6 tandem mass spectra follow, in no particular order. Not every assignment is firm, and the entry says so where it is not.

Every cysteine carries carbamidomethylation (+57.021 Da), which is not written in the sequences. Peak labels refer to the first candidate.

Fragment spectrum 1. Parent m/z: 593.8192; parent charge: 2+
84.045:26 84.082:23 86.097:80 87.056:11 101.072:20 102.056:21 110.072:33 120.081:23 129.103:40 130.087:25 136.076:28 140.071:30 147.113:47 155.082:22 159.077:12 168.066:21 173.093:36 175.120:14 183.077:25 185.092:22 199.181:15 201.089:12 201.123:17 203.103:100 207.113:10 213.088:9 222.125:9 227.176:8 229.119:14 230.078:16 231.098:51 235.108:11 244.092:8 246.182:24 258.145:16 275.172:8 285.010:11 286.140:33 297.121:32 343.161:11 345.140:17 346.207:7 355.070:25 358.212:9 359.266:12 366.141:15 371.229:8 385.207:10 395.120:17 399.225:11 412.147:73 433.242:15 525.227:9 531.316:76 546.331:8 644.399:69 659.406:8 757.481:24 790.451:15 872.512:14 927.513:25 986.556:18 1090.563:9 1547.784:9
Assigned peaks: 147.113 (y(1)) | 246.182 (y(2)) | 359.266 (y(3)) | 531.316 (y(5)) | 644.399 (y(6)) | 757.481 (y(7)) | 872.512 (y(8)) | 986.556 (y(9)) | 201.089 (b(2)) | 129.103 (y(1)-H2O) | 130.087 (y(1)-NH3) | 183.077 (b(2)-H2O) | 297.121 (b(3)-H2O) | 412.147 (b(4)-H2O) | 525.227 (b(5)-H2O) | 102.056 (a(1)) | 173.093 (a(2)) | 199.181 (int. LL-CO) | 201.123 (int. DL-CO) | 227.176 (int. LL) | 229.119 (int. DL) | 230.078 (int. ND) | 286.140 (int. LGD) | 343.161 (int. NDL) | 385.207 (int. GDIV) | 399.225 (int. DLLG) | 84.045 (imm E-H2O) | 84.082 (imm K-NH3) | 86.097 (imm L/I) | 87.056 (imm N)
Leading candidate: EANDLLGDIVK, very strong
Explained intensity: 56%; Cleavages seen: 8 of 10; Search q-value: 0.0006; Protein: Pyruvate carboxylase (SMACR_05967, A0A8S8ZUM7); Precursor neutral mass: 1185.624 Da; Peptide ends: one end was not made by the enzyme

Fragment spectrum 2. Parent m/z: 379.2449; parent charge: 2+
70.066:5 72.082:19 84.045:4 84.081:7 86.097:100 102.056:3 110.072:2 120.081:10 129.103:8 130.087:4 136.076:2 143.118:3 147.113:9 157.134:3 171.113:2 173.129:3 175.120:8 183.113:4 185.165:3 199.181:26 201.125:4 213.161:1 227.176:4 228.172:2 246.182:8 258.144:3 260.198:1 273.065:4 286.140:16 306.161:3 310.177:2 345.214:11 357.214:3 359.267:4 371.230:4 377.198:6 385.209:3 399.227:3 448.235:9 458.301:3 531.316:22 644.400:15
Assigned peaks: 147.113 (y(1)) | 246.182 (y(2)) | 359.267 (y(3)) | 644.400 (y(6)) | 213.161 (b(2)) | 399.227 (b(4)) | 129.103 (y(1)-H2O) | 130.087 (y(1)-NH3) | 228.172 (y(2)-H2O) | 185.165 (a(2)) | 371.230 (a(4)) | 143.118 (int. GI-CO) | 171.113 (int. GI) | 286.140 (int. VEG) | 72.082 (imm V) | 84.045 (imm E-H2O) | 84.081 (imm K-NH3) | 86.097 (imm L/I) | 102.056 (imm E)
Leading candidate: IVEGIVK, moderate
Precursor neutral mass: 756.475 Da

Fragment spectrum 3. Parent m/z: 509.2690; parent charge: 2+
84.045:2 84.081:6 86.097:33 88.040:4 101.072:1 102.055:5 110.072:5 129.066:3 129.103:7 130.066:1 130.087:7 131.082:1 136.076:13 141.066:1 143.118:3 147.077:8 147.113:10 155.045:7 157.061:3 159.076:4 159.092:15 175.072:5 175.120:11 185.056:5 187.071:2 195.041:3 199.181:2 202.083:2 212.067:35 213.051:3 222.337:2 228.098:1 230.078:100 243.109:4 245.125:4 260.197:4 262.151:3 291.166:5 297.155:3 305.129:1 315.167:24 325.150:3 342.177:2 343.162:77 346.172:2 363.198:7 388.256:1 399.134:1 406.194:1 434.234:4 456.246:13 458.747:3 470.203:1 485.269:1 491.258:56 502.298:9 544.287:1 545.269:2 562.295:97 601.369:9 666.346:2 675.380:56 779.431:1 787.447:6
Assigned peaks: 175.120 (y(1)) | 262.151 (y(2)) | 363.198 (y(3)) | 434.234 (y(4)) | 491.258 (y(5)) | 562.295 (y(6)) | 675.380 (y(7)) | 230.078 (b(3)) | 343.162 (b(4)) | 456.246 (b(5)) | 245.125 (y(2)-NH3) | 346.172 (y(3)-NH3) | 544.287 (y(6)-H2O) | 545.269 (y(6)-NH3) | 155.045 (b(2)-H2O) | 212.067 (b(3)-H2O) | 325.150 (b(4)-H2O) | 202.083 (a(3)) | 315.167 (a(4)) | 101.072 (int. AG-CO) | 129.066 (int. AG) | 86.097 (imm L/I)
Leading candidate: [+27.9949]-GSGLIAGATSR, strong
Explained intensity: 76%; Cleavages seen: 8 of 10; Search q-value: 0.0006; Protein: Biotin carboxylase (SMACR_09567, A0A8S8ZG96); Precursor neutral mass: 1016.523 Da

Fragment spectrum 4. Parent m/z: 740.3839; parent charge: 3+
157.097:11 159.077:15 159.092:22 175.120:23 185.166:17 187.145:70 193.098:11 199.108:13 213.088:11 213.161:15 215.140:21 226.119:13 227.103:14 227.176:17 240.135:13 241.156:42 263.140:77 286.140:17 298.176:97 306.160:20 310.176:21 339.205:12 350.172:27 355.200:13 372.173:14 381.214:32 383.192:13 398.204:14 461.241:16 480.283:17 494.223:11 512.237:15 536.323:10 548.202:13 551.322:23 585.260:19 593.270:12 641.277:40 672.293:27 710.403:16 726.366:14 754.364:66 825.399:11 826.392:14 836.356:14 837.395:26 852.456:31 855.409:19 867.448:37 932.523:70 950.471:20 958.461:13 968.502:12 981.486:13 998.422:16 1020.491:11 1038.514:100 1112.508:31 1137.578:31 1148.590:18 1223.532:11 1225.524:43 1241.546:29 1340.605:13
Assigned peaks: 310.176 (y(2)) | 381.214 (y(3)) | 480.283 (y(4)) | 551.322 (y(5)) | 852.456 (y(8)) | 981.486 (y(9)) | 1038.514 (y(10)) | 1137.578 (y(11)) | 215.140 (b(2)) | 726.366 (b(7)) | 855.409 (b(8)) | 968.502 (b(9)) | 1020.491 (y(10)-H2O) | 837.395 (b(8)-H2O) | 950.471 (b(9)-H2O) | 187.145 (a(2)) | 286.140 (int. DGI) | 383.192 (int. LPDG) | 512.237 (int. PDGIE) | 641.277 (int. PDGIEE)
Leading candidate: TLPDGIEEILVGESDVAVAYK at M+1, very strong
Explained intensity: 35%; Cleavages seen: 12 of 20; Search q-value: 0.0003; Protein: DM2 domain-containing protein (SMACR_07805, A0A8S8ZKA4); Precursor neutral mass: 2218.130 Da (M+1 peak)

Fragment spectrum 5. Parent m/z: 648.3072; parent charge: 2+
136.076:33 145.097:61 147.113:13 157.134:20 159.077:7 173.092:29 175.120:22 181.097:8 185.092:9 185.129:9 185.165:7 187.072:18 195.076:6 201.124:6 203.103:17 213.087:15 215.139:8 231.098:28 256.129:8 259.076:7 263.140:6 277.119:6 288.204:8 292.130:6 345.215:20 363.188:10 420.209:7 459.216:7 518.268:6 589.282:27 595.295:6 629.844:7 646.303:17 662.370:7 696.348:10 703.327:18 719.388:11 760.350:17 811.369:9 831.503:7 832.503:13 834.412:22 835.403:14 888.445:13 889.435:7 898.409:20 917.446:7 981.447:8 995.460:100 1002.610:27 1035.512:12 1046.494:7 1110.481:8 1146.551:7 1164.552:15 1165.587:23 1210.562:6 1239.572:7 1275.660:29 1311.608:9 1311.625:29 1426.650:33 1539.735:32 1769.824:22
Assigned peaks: 175.120 (y(1)) | 595.295 (y(4)) | 696.348 (y(5)) | 811.369 (y(6)) | 898.409 (y(7)) | 995.460 (y(8)) | 187.072 (b(2)) | 159.077 (a(2)) | 136.076 (imm Y)
Leading candidate: GELPSDTWAYR at M+1, very strong
Explained intensity: 22%; Cleavages seen: 7 of 10; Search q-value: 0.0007; Protein: Cytochrome P450 (SMACR_07502, A0A8S8ZDS4); Precursor neutral mass: 1294.600 Da (M+1 peak)

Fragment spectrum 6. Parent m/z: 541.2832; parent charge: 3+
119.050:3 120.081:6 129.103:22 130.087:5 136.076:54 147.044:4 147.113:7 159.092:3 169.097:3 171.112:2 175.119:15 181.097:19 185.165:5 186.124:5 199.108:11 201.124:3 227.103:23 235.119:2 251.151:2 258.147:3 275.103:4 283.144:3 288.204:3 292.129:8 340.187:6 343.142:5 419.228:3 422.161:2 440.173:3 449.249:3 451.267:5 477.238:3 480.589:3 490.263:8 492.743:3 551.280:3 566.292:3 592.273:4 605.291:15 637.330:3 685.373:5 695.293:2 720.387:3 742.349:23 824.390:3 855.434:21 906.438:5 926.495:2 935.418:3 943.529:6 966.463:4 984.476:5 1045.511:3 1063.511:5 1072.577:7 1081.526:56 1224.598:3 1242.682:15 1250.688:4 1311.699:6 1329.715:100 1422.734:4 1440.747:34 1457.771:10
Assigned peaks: 175.119 (y(1)) | 943.529 (y(7)) | 1072.577 (y(8)) | 1242.682 (y(10)) | 1329.715 (y(11)) | 1457.771 (y(12)) | 292.129 (b(2)) | 1311.699 (y(11)-H2O) | 1440.747 (y(12)-NH3) | 720.387 (y(12)-H2O²⁺) | 275.103 (b(2)-NH3) | 171.112 (int. GL) | 258.147 (int. SGL) | 136.076 (imm Y)
Leading candidate: YQSGLEQLEEIRR at M+1, very strong
Explained intensity: 43%; Cleavages seen: 6 of 12; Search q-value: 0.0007; Protein: Low temperature viability protein (SMACR_04424, A0A8S8ZR02); Precursor neutral mass: 1620.828 Da (M+1 peak)

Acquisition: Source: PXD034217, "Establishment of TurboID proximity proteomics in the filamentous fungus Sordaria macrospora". The sample is from Sordaria macrospora. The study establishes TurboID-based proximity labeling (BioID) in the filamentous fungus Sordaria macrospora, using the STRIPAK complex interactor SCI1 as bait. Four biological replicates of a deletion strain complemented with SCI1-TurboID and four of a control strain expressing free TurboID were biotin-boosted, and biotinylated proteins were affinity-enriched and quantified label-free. Proteins were subjected to digestion with trypsin. Instrument | Q Exactive HF. Fragments with a clear isotope pattern were recalculated as singly charged ions.